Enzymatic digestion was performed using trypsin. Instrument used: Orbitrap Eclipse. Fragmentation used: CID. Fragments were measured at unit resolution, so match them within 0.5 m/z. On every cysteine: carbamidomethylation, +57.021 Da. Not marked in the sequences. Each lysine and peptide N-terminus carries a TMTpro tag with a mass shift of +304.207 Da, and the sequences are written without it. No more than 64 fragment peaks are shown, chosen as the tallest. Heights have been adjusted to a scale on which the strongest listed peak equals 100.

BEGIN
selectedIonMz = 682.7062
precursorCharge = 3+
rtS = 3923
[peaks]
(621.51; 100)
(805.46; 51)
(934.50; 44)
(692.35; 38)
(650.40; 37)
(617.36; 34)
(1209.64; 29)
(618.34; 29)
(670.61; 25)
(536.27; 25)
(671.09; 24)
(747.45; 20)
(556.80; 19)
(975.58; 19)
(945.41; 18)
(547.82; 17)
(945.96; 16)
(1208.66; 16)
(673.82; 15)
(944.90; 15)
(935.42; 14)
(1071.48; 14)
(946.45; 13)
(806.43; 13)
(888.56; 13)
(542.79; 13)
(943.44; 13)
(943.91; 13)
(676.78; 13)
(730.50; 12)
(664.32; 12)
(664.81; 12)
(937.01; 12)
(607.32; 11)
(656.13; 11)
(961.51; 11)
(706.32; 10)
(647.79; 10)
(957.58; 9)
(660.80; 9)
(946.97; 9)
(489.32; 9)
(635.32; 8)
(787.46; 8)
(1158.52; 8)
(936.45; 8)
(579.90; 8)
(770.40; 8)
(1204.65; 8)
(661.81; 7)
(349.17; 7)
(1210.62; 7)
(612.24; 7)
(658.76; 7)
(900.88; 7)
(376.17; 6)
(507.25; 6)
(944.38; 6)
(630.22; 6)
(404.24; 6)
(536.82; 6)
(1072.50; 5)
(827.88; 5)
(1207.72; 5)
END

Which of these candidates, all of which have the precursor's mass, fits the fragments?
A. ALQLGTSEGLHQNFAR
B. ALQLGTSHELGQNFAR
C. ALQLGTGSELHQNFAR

Answer: B

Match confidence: 99%
Ion assignments: 507.25 y4+ | 635.32 y5+ | 692.35 y6+ | 805.46 y7+ | 934.50 y8+ | 1071.48 y9+ | 536.27 y9++ | 1158.52 y10+ | 579.90 y10++ | 630.22 y11++ | 658.76 y12++ | 489.32 b2+ | 617.36 b3+ | 730.50 b4+ | 787.46 b5+ | 888.56 b6+ | 975.58 b7+ | 556.80 b8++ | 621.51 b9++ | 900.88 b14++ | 957.58 b7-H2O+ | 547.82 b8-H2O++ | 706.32 b11++ or y13-H2O++ | 676.78 precursor-H2O+++ | 806.43 y7+ M+1 | 935.42 y8+ M+1 | 1072.50 y9+ M+1